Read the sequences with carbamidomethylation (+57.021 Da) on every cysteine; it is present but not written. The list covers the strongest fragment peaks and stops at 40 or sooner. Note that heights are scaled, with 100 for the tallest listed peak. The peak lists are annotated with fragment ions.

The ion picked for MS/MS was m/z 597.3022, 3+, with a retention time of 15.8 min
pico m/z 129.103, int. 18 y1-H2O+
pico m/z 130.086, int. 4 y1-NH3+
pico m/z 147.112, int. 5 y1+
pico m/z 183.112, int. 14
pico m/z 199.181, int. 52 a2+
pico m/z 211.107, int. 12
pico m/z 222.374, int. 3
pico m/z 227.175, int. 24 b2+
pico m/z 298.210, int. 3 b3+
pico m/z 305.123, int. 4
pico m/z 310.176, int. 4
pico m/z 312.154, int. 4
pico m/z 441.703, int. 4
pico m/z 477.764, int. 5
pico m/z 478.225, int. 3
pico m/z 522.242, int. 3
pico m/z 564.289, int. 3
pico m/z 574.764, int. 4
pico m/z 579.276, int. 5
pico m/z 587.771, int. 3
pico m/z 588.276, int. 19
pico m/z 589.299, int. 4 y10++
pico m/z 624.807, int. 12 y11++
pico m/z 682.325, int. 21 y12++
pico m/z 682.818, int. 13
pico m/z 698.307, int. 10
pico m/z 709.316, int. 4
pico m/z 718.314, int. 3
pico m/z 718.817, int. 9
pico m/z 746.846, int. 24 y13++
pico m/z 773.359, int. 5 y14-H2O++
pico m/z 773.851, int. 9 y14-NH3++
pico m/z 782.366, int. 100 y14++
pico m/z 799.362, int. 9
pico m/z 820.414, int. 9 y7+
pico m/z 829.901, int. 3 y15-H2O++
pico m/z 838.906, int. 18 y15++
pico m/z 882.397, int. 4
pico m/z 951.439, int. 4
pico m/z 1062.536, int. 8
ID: LLAEDADNKSDEVSRK (0.99)
Mods: none
Precursor error: -0.3 ppm
Explained intensity: 67%
Backbone bonds with an ion: 8 of 15
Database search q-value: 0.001
Protein: Tropomyosin (PSYICH_LOCUS13360, A0A9P0GJV2)
Location: 153-168
Observed mass: 1788.885 Da

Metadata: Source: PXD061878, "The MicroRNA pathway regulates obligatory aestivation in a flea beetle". The sample was obtained from Psylliodes chrysocephalus. Conditions of this sample: material: whole body, adult females (pool of 4). The sample was digested using trypsin. Data were collected with HCD fragmentation on Q Exactive.